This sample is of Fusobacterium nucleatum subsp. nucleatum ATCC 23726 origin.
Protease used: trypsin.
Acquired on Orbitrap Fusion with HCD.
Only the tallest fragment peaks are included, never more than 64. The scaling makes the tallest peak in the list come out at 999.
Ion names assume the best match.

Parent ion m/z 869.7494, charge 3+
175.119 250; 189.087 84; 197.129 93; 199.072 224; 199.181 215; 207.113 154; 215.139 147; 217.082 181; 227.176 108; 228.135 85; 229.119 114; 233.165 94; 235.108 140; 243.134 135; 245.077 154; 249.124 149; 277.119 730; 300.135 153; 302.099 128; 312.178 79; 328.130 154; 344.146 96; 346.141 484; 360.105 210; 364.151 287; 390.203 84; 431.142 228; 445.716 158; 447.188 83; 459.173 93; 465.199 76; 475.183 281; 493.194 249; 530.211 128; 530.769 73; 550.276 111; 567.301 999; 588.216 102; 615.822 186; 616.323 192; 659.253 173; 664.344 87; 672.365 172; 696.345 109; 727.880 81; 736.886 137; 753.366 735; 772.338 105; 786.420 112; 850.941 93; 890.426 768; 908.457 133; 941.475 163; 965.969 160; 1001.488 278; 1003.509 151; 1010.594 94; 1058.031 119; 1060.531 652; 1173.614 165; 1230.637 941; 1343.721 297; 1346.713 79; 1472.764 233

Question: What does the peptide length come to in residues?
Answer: A total of 24 residues.

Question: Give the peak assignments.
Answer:
175.12 y1
312.18 y2
567.30 y5
696.35 y6
753.37 y7
890.43 y8
445.72 y8(2+)
1003.51 y9
1060.53 y10
530.77 y10(2+)
1173.61 y11
1230.64 y12
615.82 y12(2+)
1343.72 y13
672.37 y13(2+)
1472.76 y14
736.89 y14(2+)
786.42 y15(2+)
850.94 y16(2+)
908.46 y17(2+)
965.97 y18(2+)
1001.49 y19(2+)
1058.03 y20(2+)
217.08 b2
364.15 b3
493.19 b4
550.28 y5-NH3
727.88 y14-H2O(2+)
199.07 b2-H2O
346.14 b3-H2O
475.18 b4-H2O
189.09 a2
465.20 a4
207.11 int. SF-CO
215.14 int. EI-CO
228.14 int. GLG
229.12 int. EV
235.11 int. SF
243.13 int. EI
245.08 int. DE
249.12 int. FE-CO
277.12 int. FE
302.10 int. ADD
344.15 int. DEV
360.11 int. DDE
390.20 int. FEI
431.14 int. ADDE
459.17 int. DDEV
616.32 y12(2+)+i

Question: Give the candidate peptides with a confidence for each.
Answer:
1) ESFEIADDEVEIGLGIHGEPGTHR (high)